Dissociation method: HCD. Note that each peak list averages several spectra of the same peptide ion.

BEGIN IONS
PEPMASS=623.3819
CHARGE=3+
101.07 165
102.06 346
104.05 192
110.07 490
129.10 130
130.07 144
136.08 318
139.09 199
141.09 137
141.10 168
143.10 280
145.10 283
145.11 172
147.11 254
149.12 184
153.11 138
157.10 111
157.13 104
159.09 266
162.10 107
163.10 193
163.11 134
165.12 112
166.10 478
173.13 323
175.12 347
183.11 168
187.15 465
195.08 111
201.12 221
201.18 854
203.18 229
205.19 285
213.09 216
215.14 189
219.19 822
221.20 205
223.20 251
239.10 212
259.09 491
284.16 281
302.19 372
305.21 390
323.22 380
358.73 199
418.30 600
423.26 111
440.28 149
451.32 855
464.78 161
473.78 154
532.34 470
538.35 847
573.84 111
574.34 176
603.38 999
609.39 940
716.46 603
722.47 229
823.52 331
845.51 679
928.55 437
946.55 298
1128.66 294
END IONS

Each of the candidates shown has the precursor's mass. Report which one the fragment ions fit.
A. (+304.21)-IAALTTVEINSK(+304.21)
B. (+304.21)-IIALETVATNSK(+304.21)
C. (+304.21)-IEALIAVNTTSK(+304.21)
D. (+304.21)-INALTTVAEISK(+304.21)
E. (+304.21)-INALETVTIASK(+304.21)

E = (+304.21)-INALETVTIASK(+304.21). In terms of matched b and y ions, the counts are 3 for A, 3 for B, 4 for C, 6 for D and 11 for E.

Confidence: 99%
Labelled peaks: immonium E (102.06) | intact tag (305.21) | b1 (418.30) | y1 (451.32) | b2 (532.34) | y2 (538.35) | b3 (603.38) | y3 (609.39) | b4 (716.46) | y4 (722.47) | y5 (823.52) | b5 (845.51) | b6-H2O (928.55) | b6 (946.55) | b8-H2O (1128.66)